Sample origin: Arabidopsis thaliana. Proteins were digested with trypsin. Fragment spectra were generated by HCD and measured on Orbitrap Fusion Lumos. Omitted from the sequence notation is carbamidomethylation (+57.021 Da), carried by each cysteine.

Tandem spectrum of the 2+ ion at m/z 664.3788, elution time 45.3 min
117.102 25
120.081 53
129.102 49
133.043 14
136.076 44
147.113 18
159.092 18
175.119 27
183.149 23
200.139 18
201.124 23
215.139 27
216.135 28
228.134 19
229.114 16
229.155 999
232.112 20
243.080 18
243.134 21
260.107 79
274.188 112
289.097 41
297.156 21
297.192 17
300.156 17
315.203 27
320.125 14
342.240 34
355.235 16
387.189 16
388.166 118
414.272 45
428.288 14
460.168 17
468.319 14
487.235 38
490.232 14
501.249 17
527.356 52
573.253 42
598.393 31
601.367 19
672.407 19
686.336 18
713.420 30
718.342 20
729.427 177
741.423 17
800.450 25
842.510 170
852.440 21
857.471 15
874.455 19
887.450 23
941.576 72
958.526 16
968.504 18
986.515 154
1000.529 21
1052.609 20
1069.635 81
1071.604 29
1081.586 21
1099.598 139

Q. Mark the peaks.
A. 229.155 -> y2 +PL; 342.240 -> y3 +L; 216.135 -> b2 +SK; 315.203 -> b3 +V; 414.272 -> b4 +V; 527.356 -> b5 +I; 598.393 -> b6 +A; 713.420 -> b7 +D; 800.450 -> b8 +S; 857.471 -> b9 +G; 986.515 -> b10 +E; 1099.598 -> b11 +L; 297.192 -> b3-H2O; 968.504 -> b10-H2O; 1081.586 -> b11-H2O; 958.526 -> a10; 1071.604 -> a11; 215.139 -> EL-CO internal; 243.134 -> EL internal; 300.156 -> IAD internal; 387.189 -> IADS internal

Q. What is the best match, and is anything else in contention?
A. SKVVIADSGELPL
Certainty: 0.99
Looks chimeric with: VCQVIGAIVDVR, charge 2, m/z 664.87; its peaks: 175.119 -> y1; 260.107 -> b2; 274.188 -> y2; 388.166 -> b3; 487.235 -> b4; 601.367 -> y5; 672.407 -> y6; 729.427 -> y7; 842.510 -> y8; 941.576 -> y9; 1069.635 -> y10